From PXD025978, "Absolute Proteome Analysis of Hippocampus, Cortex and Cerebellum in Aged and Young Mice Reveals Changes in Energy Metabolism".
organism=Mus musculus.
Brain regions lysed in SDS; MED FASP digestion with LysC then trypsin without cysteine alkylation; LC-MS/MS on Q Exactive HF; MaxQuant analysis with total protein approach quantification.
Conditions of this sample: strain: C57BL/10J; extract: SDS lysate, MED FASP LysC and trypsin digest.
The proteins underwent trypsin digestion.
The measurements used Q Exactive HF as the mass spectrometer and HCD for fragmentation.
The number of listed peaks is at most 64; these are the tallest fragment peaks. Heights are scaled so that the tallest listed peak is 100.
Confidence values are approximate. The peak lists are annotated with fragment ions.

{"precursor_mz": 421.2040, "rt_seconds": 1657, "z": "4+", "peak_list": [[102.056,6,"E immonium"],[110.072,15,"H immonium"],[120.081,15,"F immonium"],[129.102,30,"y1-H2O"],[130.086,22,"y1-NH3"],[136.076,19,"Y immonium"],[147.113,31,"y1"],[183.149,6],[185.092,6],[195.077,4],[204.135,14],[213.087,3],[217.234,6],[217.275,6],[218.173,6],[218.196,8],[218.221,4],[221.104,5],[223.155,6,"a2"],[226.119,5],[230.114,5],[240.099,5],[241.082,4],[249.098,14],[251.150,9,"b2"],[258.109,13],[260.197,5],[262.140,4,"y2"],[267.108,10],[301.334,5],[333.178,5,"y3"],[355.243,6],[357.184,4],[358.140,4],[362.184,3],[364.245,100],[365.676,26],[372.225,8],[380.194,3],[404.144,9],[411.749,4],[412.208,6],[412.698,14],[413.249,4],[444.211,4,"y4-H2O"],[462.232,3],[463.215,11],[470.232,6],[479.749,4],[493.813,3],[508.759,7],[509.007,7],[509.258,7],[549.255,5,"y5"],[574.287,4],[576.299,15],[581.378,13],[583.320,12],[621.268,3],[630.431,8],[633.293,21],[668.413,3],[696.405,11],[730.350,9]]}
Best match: HLSSQNRYFSEADK (confidence 90%)
Modified residues: none; Monoisotopic mass: 1680.7856 Da; Intensity explained: 26%; Bond coverage: 5 of 13; Protein: Inosine-5'-monophosphate dehydrogenase 2 (Impdh2, P24547); Protein positions: 423-436; Order taken from the database: H1-L2, S3-F9, S10-E11